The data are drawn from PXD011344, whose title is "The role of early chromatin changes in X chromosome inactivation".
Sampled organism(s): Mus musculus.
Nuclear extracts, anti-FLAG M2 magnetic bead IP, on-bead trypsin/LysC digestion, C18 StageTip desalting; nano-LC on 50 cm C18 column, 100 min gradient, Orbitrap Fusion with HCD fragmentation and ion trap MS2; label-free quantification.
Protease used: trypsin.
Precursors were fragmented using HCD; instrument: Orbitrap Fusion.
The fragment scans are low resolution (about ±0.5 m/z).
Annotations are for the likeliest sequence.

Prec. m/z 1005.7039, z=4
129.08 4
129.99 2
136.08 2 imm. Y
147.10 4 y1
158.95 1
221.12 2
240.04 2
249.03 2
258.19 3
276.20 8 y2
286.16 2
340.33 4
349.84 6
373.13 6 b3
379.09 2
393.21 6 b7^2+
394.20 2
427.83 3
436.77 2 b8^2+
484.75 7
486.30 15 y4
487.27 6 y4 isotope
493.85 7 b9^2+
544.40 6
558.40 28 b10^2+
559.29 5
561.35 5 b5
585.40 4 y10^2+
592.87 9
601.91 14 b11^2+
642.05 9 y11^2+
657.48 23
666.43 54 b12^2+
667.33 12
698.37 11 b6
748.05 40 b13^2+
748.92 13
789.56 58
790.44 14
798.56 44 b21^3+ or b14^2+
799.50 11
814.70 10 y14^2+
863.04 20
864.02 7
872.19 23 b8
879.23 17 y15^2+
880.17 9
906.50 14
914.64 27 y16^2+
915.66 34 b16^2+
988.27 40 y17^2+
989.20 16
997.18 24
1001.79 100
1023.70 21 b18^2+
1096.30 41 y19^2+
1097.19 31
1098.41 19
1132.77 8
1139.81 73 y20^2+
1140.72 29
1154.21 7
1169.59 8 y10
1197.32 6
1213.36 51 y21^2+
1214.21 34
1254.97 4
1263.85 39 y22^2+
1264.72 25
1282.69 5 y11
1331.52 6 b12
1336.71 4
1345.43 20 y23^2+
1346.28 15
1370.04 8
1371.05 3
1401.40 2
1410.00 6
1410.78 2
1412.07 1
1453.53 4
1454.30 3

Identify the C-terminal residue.
That is lysine (K).

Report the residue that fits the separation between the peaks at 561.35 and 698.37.
The gap is 137.02, which matches histidine (H), residue mass 137.06.

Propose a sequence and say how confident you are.
RTDSTHSSNESEYTFSSEFAETEDIAPRTEEPIEK (99%)

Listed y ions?
y1, y2, y4, y10, y11, y14, y15, y16, y17, y19, y20, y21, y22 and y23.